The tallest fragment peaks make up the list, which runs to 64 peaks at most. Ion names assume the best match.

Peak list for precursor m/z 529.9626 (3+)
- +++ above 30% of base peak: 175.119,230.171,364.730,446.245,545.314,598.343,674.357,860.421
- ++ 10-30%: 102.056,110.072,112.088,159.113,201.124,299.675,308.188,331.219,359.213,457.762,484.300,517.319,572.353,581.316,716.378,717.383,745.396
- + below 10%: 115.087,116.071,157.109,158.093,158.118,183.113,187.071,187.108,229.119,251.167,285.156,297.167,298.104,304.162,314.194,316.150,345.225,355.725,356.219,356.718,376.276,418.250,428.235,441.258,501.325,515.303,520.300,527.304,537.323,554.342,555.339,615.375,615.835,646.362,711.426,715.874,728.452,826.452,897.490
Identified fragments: 175.119 [y1] | 331.219 [y2] | 501.325 [y4] | 251.167 [y4++] | 615.375 [y5] | 308.188 [y5++] | 728.452 [y6] | 364.730 [y6++] | 457.762 [y8++] | 359.213 [b1] | 446.245 [b2] | 545.314 [b3] | 674.357 [b4] | 745.396 [b5] | 860.421 [b6] | 157.109 [y1-H2O] | 158.093 [y1-NH3] | 314.194 [y2-NH3] | 484.300 [y4-NH3] | 598.343 [y5-NH3] | 299.675 [y5-NH3++] | 711.426 [y6-NH3] | 356.219 [y6-NH3++] | 826.452 [y7-NH3] | 897.490 [y8-NH3] | 428.235 [b2-H2O] | 527.304 [b3-H2O] | 418.250 [a2] | 517.319 [a3] | 646.362 [a4] | 159.113 [int. SV-CO] | 187.071 [int. AD] | 187.108 [int. SV] | 201.124 [int. VE-CO] | 229.119 [int. VE] | 285.156 [int. ING] | 316.150 [int. SVE] | 441.258 [int. NGLR] | 102.056 [immonium E] | 112.088 [immonium R-NH3] | 230.171 [tag ion]
Suggested sequence: [TMT6plex]-Q[Deamidated]SVEADINGLRR, 99%
Calculated monoisotopic mass: 1586.8579 Da; Error: +5.1 ppm; Bond coverage: 10 of 11; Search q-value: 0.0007; Measured neutral mass: 1586.866 Da

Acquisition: In terms of species, the sample is from Mus musculus. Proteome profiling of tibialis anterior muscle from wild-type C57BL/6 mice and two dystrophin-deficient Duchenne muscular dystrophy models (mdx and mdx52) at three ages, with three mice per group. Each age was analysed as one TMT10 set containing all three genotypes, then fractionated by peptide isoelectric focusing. Sample details: strain: C57BL/6 background; material: tibialis anterior muscle; health: mixed: healthy and Duchenne muscular dystrophy models; time: 80 weeks of age; multiplexed genotypes: wild type, mdx, mdx52 (3 mice each); fraction: IEF fraction 56. Proteins were digested with trypsin. Instrument used: Q Exactive. Fragmentation used: HCD.